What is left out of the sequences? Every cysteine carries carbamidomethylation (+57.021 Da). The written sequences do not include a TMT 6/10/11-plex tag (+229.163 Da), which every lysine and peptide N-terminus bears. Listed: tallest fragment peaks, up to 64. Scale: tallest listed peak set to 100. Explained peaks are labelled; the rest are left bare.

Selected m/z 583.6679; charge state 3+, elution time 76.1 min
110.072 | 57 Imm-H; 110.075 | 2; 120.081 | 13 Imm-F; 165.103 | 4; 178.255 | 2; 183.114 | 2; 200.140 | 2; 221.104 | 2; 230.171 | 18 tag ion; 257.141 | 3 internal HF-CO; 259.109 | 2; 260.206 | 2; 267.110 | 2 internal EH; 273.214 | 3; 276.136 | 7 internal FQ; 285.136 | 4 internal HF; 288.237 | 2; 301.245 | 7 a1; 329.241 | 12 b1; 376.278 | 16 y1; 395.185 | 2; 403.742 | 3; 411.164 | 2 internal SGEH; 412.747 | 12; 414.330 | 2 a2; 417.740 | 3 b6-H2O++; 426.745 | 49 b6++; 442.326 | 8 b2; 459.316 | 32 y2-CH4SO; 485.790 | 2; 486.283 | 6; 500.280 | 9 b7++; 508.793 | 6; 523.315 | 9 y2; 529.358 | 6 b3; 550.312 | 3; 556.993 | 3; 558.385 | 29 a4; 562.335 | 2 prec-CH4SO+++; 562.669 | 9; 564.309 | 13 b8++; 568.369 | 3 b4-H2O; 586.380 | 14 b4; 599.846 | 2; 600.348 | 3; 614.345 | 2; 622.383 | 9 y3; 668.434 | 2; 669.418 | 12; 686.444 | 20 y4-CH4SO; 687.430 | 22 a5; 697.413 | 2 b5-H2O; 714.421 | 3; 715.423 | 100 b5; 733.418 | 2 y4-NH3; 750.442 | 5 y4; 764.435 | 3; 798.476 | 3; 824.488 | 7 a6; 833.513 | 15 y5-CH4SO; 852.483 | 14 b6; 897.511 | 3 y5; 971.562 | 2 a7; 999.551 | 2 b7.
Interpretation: VISGEHFQVM(+15.99)K
Conf.: very high
Precursor error: +7.0 ppm
Matched intensity: 85%
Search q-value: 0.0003
Organism: Desulfitobacterium hafniense
Precursor neutral mass: 1747.982 Da
Cleavage: one end was not made by the enzyme
Residues whose order the peaks leave open: none

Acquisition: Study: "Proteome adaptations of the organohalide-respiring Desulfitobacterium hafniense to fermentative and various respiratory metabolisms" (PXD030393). Taxon: Desulfitobacterium hafniense DCB-2. Conditions of this sample: strain: DCB-2; material: cells; extract: OFF-Gel peptide fraction; fraction: 09. Digestion: trypsin. Acquisition details: instrument Orbitrap Fusion Lumos, fragmentation HCD.